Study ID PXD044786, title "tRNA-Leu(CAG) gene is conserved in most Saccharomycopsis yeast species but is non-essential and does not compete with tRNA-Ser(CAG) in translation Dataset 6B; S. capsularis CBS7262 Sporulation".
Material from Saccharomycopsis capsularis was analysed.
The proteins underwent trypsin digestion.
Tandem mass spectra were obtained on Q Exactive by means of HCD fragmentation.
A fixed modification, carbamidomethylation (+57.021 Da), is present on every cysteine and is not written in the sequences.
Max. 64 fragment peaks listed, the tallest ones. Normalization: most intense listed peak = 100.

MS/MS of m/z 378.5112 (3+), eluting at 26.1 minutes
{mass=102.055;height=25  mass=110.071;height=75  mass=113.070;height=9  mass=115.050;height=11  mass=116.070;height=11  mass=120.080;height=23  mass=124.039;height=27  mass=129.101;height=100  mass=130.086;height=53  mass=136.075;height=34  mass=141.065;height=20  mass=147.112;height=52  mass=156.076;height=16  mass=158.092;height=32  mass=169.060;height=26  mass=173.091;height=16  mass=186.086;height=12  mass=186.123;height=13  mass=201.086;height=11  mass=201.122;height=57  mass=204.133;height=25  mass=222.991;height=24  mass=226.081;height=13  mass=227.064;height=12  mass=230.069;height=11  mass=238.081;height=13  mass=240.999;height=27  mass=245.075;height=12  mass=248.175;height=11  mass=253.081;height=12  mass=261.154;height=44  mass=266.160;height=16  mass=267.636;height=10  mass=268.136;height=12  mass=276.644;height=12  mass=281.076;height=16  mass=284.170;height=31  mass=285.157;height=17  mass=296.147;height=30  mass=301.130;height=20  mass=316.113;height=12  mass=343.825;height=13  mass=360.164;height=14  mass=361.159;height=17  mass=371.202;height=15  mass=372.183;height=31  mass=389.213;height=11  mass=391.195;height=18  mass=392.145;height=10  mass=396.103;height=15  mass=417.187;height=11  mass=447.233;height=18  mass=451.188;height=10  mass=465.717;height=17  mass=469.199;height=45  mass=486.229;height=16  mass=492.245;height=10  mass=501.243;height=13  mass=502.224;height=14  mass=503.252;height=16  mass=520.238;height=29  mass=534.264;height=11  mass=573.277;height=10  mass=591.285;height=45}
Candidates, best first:
1. NAEDLGSYHK [99%]
Elemental formula: C48H72N14O18; Theoretical neutral mass: 1132.5149 Da; Precursor error: -2.8 ppm; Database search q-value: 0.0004; Protein: Proteasome core particle subunit alpha 6 (DASC09_039890, A0AAV5QPP7); Protein positions: 52-61; Neutral mass: 1132.512 Da
Marked peaks:
{mass=102.055;height=25[Imm-E]  mass=110.071;height=75[Imm-H]  mass=113.070;height=9[?]  mass=115.050;height=11[?]  mass=116.070;height=11[?]  mass=120.080;height=23[?]  mass=124.039;height=27[?]  mass=129.101;height=100[y1-H2O]  mass=130.086;height=53[y1-NH3]  mass=136.075;height=34[Imm-Y]  mass=141.065;height=20[?]  mass=147.112;height=52[y1]  mass=156.076;height=16[?]  mass=158.092;height=32[a2]  mass=169.060;height=26[b2-NH3]  mass=173.091;height=16[?]  mass=186.086;height=12[b2]  mass=186.123;height=13[?]  mass=201.086;height=11[?]  mass=201.122;height=57[?]  mass=204.133;height=25[?]  mass=222.991;height=24[?]  mass=226.081;height=13[?]  mass=227.064;height=12[?]  mass=230.069;height=11[?]  mass=238.081;height=13[?]  mass=240.999;height=27[?]  mass=245.075;height=12[?]  mass=248.175;height=11[?]  mass=253.081;height=12[?]  mass=261.154;height=44[?]  mass=266.160;height=16[y2-H2O]  mass=267.636;height=10[y4++]  mass=268.136;height=12[?]  mass=276.644;height=12[?]  mass=281.076;height=16[?]  mass=284.170;height=31[y2]  mass=285.157;height=17[?]  mass=296.147;height=30[y5++]  mass=301.130;height=20[?]  mass=316.113;height=12[int(AED)]  mass=343.825;height=13[?]  mass=360.164;height=14[?]  mass=361.159;height=17[?]  mass=371.202;height=15[?]  mass=372.183;height=31[?]  mass=389.213;height=11[?]  mass=391.195;height=18[?]  mass=392.145;height=10[?]  mass=396.103;height=15[?]  mass=417.187;height=11[?]  mass=447.233;height=18[y3]  mass=451.188;height=10[?]  mass=465.717;height=17[y8-H2O++]  mass=469.199;height=45[?]  mass=486.229;height=16[?]  mass=492.245;height=10[?]  mass=501.243;height=13[?]  mass=502.224;height=14[?]  mass=503.252;height=16[?]  mass=520.238;height=29[?]  mass=534.264;height=11[y4]  mass=573.277;height=10[y5-H2O]  mass=591.285;height=45[y5]}